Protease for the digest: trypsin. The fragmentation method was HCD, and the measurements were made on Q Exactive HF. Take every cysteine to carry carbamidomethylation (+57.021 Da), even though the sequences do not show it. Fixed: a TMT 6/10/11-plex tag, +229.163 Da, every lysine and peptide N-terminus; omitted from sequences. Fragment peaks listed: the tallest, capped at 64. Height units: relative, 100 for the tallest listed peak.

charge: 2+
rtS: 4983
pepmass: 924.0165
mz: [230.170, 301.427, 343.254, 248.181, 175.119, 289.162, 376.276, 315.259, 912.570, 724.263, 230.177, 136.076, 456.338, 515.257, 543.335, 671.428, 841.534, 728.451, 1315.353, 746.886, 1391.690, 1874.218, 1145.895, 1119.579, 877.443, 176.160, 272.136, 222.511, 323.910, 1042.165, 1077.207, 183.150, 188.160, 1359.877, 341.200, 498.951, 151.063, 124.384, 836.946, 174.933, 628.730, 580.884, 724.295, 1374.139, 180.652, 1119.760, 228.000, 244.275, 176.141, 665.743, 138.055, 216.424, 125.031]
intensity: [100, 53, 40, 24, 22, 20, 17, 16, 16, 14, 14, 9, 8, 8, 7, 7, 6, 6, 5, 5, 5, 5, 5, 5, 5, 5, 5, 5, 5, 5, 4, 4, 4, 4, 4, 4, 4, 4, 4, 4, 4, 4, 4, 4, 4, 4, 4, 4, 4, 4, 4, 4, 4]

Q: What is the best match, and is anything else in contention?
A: LLSQGLAVYASPENR (0.99)

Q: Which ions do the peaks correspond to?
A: 136.076 (Y immonium); 175.119 (y1); 230.170 (cleaved tag); 272.136 (y2-NH3); 289.162 (y2); 315.259 (a1); 343.254 (b1); 456.338 (b2); 515.257 (y4); 671.428 (b4); 728.451 (b5); 841.534 (b6); 912.570 (b7); 1119.579 (y10); 1391.690 (y13)